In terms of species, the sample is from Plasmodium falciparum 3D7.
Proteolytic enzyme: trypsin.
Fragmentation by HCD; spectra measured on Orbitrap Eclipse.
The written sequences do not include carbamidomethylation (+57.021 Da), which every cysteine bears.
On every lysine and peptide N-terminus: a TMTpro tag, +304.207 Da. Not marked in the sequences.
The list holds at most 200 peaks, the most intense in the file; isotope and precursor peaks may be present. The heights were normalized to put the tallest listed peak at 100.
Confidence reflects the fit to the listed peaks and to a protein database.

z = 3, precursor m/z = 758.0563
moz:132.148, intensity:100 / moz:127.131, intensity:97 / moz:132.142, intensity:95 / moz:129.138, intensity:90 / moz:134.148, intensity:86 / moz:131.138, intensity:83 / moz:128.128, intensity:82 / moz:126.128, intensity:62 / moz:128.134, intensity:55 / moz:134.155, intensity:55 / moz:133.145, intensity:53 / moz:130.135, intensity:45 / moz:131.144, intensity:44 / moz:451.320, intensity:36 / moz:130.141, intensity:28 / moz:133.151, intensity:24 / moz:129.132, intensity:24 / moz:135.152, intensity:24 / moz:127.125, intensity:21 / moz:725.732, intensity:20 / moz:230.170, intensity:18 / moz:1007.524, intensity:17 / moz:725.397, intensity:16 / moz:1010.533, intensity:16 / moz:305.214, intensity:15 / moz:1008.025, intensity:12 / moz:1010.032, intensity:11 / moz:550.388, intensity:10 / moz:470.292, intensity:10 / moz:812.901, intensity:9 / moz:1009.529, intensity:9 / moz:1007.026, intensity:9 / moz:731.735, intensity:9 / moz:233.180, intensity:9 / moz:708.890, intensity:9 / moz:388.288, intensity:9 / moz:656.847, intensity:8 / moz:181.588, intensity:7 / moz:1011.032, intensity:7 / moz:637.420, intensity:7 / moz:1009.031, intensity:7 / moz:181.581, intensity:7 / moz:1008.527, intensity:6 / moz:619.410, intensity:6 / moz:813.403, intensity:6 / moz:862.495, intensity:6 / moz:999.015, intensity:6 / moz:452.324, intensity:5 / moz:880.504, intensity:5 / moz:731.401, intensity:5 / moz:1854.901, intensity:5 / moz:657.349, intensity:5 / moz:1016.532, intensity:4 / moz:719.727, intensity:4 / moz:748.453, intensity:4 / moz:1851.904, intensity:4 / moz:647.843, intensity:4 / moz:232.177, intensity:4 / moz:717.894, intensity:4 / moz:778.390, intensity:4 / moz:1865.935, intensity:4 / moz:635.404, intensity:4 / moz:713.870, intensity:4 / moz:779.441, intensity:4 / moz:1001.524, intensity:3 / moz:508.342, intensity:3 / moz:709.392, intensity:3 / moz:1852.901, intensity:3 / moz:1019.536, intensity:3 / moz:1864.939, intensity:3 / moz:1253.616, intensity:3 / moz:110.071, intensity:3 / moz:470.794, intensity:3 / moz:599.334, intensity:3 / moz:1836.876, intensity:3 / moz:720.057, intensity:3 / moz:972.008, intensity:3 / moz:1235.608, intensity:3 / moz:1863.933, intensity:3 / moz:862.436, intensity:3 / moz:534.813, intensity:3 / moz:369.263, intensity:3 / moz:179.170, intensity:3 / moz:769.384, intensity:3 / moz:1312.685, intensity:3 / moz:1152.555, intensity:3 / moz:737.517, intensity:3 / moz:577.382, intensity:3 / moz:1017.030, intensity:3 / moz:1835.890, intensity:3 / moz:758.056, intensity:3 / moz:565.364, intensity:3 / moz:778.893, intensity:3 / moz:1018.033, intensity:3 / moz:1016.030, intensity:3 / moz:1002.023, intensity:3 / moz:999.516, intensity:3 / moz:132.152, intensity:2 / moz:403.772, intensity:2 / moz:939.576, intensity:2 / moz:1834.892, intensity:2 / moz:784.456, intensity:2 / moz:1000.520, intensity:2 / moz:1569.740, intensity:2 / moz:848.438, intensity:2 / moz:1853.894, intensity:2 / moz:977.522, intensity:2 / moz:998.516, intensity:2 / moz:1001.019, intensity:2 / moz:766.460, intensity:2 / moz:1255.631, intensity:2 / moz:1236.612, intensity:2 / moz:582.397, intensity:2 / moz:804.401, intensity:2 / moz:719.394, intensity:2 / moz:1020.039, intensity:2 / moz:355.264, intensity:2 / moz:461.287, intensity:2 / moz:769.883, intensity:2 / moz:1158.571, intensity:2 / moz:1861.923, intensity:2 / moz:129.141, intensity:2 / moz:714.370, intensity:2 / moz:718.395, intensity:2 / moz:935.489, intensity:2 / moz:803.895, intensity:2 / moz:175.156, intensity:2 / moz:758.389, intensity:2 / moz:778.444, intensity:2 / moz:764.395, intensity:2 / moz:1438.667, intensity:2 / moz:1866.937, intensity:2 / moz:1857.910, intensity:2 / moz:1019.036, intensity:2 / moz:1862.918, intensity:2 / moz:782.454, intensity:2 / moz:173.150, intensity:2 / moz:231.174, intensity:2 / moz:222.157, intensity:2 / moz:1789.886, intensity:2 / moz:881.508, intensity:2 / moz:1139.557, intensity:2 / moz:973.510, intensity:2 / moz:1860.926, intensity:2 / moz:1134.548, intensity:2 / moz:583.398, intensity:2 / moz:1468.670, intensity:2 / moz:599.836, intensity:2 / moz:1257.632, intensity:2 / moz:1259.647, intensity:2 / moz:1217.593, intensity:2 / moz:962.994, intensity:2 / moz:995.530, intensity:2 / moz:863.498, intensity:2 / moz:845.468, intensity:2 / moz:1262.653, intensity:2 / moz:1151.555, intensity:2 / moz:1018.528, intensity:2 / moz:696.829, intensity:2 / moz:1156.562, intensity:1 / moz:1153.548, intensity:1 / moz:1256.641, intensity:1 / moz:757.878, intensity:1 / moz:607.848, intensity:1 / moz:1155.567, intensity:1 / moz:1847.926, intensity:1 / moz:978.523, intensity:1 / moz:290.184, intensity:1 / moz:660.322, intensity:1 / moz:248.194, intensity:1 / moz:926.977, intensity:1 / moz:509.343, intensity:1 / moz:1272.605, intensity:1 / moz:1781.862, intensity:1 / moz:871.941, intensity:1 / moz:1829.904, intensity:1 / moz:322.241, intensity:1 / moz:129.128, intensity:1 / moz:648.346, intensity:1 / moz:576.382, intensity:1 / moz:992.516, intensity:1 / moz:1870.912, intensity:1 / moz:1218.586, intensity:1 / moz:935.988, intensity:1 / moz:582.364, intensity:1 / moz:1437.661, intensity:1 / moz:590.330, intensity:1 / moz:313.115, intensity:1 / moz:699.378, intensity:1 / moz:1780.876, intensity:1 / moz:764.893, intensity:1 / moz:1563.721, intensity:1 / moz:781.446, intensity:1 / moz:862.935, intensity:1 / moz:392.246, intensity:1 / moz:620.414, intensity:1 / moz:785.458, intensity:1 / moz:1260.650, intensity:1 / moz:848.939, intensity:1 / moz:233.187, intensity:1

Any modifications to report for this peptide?
Yes, list phosphorylation on S9.

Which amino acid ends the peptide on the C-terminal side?
Lysine (K).

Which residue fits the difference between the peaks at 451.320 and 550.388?
Gap of 99.068 observed, consistent with residue mass 99.068 for valine (V).

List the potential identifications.
* KSDEEDNES[Phospho]VK - 98%

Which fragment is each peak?
126.128 [reporter ion], 127.125 [reporter ion], 127.131 [reporter ion], 128.128 [reporter ion], 128.134 [reporter ion], 129.128 [reporter ion], 129.132 [reporter ion], 129.138 [reporter ion], 129.141 [reporter ion], 130.135 [reporter ion], 130.141 [reporter ion], 131.138 [reporter ion], 131.144 [reporter ion], 132.142 [reporter ion], 132.148 [reporter ion], 132.152 [reporter ion], 133.145 [reporter ion], 133.151 [reporter ion], 134.148 [reporter ion], 134.155 [reporter ion], 135.152 [reporter ion], 305.214 [intact tag], 369.263 [b1++], 403.772 [b2-H2O++], 451.320 [y1], 452.324 [y1 isotope], 461.287 [b3-H2O++], 470.292 [b3++], 470.794 [b3++ isotope], 534.813 [b4++], 550.388 [y2], 590.330 [b5-H2O++], 599.334 [b5++], 599.836 [b5++ isotope], 619.410 [y3-H3PO4], 620.414 [y3-H3PO4 isotope], 647.843 [b6-H2O++], 648.346 [b6-H2O++ isotope], 656.847 [b6++], 657.349 [b6++ isotope], 699.378 [y3-H2O], 713.870 [b7++], 714.370 [b7++ isotope], 725.397 [p-H3PO4+++], 725.732 [p-H3PO4+++ isotope], 737.517 [b1], 748.453 [y4-H3PO4], 758.056 [p+++], 758.389 [p+++ isotope], 769.384 [b8-H2O++], 769.883 [b8-H2O++ isotope], 778.390 [b8++], 778.893 [b8++ isotope], 812.901 [b9-H3PO4++], 813.403 [b9-H3PO4++ isotope], 862.436 [b10-H3PO4++], 862.495 [y5-H3PO4], 862.935 [b10-H3PO4++ isotope], 863.498 [y5-H3PO4 isotope], 939.576 [b3], 977.522 [y6-H3PO4], 978.523 [y6-H3PO4 isotope], 1235.608 [y8-H3PO4], 1236.612 [y8-H3PO4 isotope], 1312.685 [b6], 1437.661 [y10-H3PO4], 1438.667 [y10-H3PO4 isotope]

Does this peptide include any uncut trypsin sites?
1, after K1.